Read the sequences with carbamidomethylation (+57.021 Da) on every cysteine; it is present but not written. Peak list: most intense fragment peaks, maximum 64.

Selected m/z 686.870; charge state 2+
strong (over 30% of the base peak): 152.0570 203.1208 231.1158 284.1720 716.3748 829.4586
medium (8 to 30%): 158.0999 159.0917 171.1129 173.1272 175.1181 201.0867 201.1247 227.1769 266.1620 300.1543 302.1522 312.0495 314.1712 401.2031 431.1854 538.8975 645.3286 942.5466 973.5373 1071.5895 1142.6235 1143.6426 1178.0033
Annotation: 284.1720 y2 +HK, 645.3286 y5 +DVF, 716.3748 y6 +A, 829.4586 y7 +L, 942.5466 y8 +I, 1071.5895 y9 +E, 1142.6235 y10 +A, 231.1158 b2 +MV, 302.1522 b3 +A, 266.1620 y2-H2O, 203.1208 a2, 171.1129 internal-VA, 201.0867 internal-AE, 227.1769 internal-IL, 300.1543 internal-VAE, 314.1712 internal-AEI
Proposed sequence: MVAEILADVFHK (near certain)
Calculated mass: 1371.7221 Da
Share of listed intensity explained: 66%
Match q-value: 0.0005
Protein match: Polyphosphate kinase-2-related domain-containing protein (Rmet_0152, Q1LS38)
Protein positions: 240-251
Measured neutral mass: 1371.725 Da
Peptide ends: one end was not made by the enzyme
Stretches of unproven order: M1-V2, D8-F10, H11-K12

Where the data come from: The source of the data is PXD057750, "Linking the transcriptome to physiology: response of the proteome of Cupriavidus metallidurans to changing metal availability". The material is from Cupriavidus metallidurans CH34. Sample conditions: medium: Tris-buffered mineral salt medium with sodium gluconate. Protein cleavage by trypsin. These are HCD spectra acquired on Orbitrap Exploris 480.